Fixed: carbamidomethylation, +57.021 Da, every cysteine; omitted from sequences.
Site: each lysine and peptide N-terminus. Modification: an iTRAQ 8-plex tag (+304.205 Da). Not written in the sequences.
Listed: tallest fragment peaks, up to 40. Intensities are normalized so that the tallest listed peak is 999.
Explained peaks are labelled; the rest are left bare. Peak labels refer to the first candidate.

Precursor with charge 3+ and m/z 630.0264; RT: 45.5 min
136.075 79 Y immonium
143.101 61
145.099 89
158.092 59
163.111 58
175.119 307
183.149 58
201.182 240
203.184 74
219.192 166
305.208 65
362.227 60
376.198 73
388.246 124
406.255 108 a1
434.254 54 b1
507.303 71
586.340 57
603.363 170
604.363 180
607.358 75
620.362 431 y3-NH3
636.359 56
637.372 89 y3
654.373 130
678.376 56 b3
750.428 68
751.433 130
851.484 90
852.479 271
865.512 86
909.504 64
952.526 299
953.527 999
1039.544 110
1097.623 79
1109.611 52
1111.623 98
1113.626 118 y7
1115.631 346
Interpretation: EPFPTIYVDAK
Estimated confidence: tentative
Not ruled out: ESPVVIERLASIDR, doubtful
The evidence is split between these peptides.
Probable co-eluting peptide: TTFPIFAR [z=2] - y1 (175.119), y5 (603.363), b3 (654.373), y6 (750.428), b4 (751.433)

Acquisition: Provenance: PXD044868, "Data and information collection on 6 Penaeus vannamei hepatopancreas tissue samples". Species: Penaeus vannamei. Shrimp (Penaeus vannamei) were injected with dsRNA against interferon regulatory factor (PvIRF) or control EGFP dsRNA, then infected with white spot syndrome virus 12 h later. Hepatopancreas was collected 12 h after infection, pooled into three subgroups per group, and profiled by iTRAQ quantitative proteomics. The proteins underwent trypsin digestion. MS/MS acquired on Q Exactive HF.